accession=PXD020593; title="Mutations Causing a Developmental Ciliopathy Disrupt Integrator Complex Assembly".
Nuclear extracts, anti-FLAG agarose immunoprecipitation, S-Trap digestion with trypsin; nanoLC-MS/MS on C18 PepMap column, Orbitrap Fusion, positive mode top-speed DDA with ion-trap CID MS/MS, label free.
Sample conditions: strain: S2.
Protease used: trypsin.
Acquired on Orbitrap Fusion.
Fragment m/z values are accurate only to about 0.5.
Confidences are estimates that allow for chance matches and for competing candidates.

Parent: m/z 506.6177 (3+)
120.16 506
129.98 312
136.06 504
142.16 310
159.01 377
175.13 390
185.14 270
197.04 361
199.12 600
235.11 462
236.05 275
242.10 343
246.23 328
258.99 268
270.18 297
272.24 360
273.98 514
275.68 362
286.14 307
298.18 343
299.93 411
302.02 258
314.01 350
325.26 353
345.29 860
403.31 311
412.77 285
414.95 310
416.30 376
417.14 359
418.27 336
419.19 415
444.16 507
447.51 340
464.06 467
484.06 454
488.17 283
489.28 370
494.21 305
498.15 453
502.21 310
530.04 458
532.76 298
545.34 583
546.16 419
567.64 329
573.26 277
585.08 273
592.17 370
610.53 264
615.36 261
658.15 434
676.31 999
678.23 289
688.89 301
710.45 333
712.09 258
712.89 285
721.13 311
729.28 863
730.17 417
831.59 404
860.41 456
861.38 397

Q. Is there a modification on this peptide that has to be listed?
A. The answer is no.

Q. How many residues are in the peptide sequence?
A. A total of 14 residues.

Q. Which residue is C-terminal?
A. Lysine, i.e. K.

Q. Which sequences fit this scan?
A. DPGFIQALMTVVVK (99%)

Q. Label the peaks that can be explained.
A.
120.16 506 immonium F
129.98 312 ?
136.06 504 ?
142.16 310 ?
159.01 377 ?
175.13 390 ?
185.14 270 a2
197.04 361 ?
199.12 600 ?
235.11 462 ?
236.05 275 ?
242.10 343 a3
246.23 328 y2
258.99 268 ?
270.18 297 b3
272.24 360 ?
273.98 514 ?
275.68 362 ?
286.14 307 ?
298.18 343 ?
299.93 411 ?
302.02 258 ?
314.01 350 ?
325.26 353 ?
345.29 860 y3
403.31 311 ?
412.77 285 b8-H2O^2+
414.95 310 ?
416.30 376 ?
417.14 359 ?
418.27 336 ?
419.19 415 ?
444.16 507 y4
447.51 340 ?
464.06 467 ?
484.06 454 ?
488.17 283 ?
489.28 370 ?
494.21 305 ?
498.15 453 ?
502.21 310 ?
530.04 458 b5
532.76 298 ?
545.34 583 y5
546.16 419 ?
567.64 329 ?
573.26 277 ?
585.08 273 ?
592.17 370 ?
610.53 264 ?
615.36 261 ?
658.15 434 b6
676.31 999 y6
678.23 289 ?
688.89 301 ?
710.45 333 ?
712.09 258 ?
712.89 285 ?
721.13 311 ?
729.28 863 b7
730.17 417 b7 isotope
831.59 404 ?
860.41 456 y8
861.38 397 ?

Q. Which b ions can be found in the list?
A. b3, b5, b6 and b7.

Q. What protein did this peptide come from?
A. Eukaryotic translation initiation factor 4 gamma 2 (dNAT1, Q5KTT4, Drosophila melanogaster), residues 1389 to 1402; it is shared, with other genes numbering 2.

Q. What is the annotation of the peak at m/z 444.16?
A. That peak, m/z 444.16, is y4: the last 4 residues (VVVK), charge 1+.